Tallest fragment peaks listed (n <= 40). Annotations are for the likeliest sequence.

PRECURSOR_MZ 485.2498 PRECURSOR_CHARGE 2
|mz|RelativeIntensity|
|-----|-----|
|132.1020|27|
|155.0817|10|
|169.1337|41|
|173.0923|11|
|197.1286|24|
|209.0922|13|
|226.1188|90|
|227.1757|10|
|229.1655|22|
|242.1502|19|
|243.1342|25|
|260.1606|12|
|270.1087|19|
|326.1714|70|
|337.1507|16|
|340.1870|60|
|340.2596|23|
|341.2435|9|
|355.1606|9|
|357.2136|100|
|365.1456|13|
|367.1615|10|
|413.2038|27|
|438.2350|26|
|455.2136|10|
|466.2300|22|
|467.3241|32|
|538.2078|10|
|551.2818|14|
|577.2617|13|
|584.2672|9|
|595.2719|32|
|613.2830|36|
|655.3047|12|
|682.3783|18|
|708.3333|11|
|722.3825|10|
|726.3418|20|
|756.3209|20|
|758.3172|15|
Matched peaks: y1 = 132.1020 | y2 = 260.1606 | y3 = 357.2136 | y6 = 682.3783 | b6 = 613.2830 | y2-H2O = 242.1502 | y2-NH3 = 243.1342 | y3-NH3 = 340.1870 | b3-H2O = 270.1087 | b4-H2O = 367.1615 | b5-H2O = 466.2300 | b6-H2O = 595.2719 | a2 = 173.0923 | PVE internal = 326.1714 | EPQ-H2O internal = 337.1507 | EPQ internal = 355.1606 | SPVE internal = 413.2038 | PVEPQ internal = 551.2818
Top candidate: EASPVEPQL
Certainty: 0.99
Chemical formula: C42H68N10O16 | Precursor mass error: +3.7 ppm | Bonds covered: 4 of 8 | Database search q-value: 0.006 | Taxon: Homo sapiens | Order not fixed by the main ion series: E1-S3, P4-E6

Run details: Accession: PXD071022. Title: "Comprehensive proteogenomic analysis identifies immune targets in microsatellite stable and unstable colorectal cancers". Taxon: Homo sapiens. Experimental condition: material: primary tumor tissue (rectum); clinical group: rectum adenocarcinoma; extract: HLA class I peptides (W6/32 immunoprecipitation). Sample preparation did not include digestion with a protease. Instrument = Orbitrap Ascend.